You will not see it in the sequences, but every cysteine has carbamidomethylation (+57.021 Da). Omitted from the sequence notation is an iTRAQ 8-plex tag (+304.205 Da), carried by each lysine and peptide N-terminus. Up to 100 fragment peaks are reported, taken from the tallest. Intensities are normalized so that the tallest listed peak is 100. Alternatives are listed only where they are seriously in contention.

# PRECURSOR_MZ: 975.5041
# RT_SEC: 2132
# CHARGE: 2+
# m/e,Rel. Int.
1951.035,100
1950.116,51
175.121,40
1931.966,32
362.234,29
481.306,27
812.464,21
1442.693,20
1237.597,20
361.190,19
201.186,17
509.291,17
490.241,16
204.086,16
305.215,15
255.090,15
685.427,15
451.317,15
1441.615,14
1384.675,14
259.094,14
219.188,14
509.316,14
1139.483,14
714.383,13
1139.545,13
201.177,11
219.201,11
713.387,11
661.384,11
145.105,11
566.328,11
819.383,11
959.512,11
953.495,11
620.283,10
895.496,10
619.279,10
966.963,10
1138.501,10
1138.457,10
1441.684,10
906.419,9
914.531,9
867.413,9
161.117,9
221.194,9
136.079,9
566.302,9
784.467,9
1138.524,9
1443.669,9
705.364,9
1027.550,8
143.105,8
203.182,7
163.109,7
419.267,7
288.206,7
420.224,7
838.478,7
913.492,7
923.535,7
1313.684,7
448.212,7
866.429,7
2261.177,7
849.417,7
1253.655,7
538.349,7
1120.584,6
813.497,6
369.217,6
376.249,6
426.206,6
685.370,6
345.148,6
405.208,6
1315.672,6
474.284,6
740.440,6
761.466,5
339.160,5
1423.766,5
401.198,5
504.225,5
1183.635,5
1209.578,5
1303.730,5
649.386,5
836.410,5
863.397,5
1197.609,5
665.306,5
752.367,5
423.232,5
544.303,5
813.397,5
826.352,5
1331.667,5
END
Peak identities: y_1+ +R 175.121; y_3+ +AD 361.190; y_5+ +EE 619.279; y_7+ +TV 819.383; y_8+ +S 906.419; y_10+ +TM 1138.501; y_11+ +V 1237.597; y_13+ +GF 1441.684; b_1+ +G 362.234; b_3+ +FG 566.328; b_4+ +F 713.387; b_5+ +V 812.464; b_6+ +T 913.492; y_7-H2O++ 401.198; b_6-H2O+ 895.496; b_10-H2O+ 1313.684; a_2+ 481.306; a_5+ 784.467; parent-NH3++ 966.963; tag ion 305.215
Top candidate: GFGFVTMSTVEEADR (very high)
Modifications: only the fixed ones; Molecular formula: C78[13C]7H132N21[15N]O28S; Explained intensity: 25%; Source protein: RRM domain-containing protein (Ahy_B01g054087, A0A445AT93); Protein positions: 179-193; Organism: Arachis hypogaea; Precursor neutral mass: 1948.994 Da; Residues the ladder does not order: T9-V10, A13-D14

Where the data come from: Taxon: Arachis hypogaea. Recorded for this sample: run type: fraction series; material: shell; extract: high-pH reversed-phase peptide fraction; itraq channels: mixed treatment conditions. Protein digestion was performed with trypsin. The instrument in this experiment was TripleTOF 5600.